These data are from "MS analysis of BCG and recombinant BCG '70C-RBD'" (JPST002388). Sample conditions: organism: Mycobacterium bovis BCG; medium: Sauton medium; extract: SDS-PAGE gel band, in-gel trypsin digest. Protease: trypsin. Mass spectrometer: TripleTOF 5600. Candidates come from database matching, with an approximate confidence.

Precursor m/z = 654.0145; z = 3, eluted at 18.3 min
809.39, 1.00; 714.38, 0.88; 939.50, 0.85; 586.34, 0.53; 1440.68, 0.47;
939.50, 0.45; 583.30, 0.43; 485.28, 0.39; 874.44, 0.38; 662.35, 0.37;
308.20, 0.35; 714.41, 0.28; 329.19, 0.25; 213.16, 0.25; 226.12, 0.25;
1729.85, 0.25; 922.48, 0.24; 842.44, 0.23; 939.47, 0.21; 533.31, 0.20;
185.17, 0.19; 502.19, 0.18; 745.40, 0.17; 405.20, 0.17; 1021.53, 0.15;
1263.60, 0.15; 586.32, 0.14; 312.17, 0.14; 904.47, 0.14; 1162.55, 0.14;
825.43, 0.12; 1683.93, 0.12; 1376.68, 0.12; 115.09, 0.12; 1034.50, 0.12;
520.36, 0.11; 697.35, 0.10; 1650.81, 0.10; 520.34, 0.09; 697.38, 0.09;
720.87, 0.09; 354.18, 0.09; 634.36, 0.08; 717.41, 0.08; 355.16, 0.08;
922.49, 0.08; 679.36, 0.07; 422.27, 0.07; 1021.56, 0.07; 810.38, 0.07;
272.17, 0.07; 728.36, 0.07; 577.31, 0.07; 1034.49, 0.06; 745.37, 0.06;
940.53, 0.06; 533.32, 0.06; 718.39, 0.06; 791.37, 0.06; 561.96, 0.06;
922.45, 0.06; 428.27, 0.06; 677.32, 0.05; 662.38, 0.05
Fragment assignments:
* 272.17 = y2
* 329.19 = y3
* 428.27 = y4
* 485.28 = y5
* 586.34 = y6
* 714.38 = y7
* 842.44 = y8
* 939.50 = y9
* 1440.68 = y13
* 720.87 = y13++
* 1650.81 = y15
* 874.44 = y16++
* 583.30 = y16+++
* 213.16 = b2
* 520.34 = b5
* 1021.53 = b9
* 312.17 = y3-NH3
* 697.35 = y7-NH3
* 825.43 = y8-NH3
* 922.48 = y9-NH3
* 1376.68 = y13-CH4SO
* 1729.85 = y16-H2O
* 185.17 = a2
* 226.12 = internal PQ
* 308.20 = internal LPP
* 354.18 = internal PQQ
* 355.16 = internal PQE
* 502.19 = internal PQEM(ox)
* 533.31 = internal PPLPQ
* 662.35 = internal PPLPQE
Peptide candidates:
1. VLPPLPQEM(ox)PQQTGVGPR [secure]
Formula: C86H142N24O26S
Monoisotopic mass: 1959.0248 Da
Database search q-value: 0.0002
Neutral mass: 1959.022 Da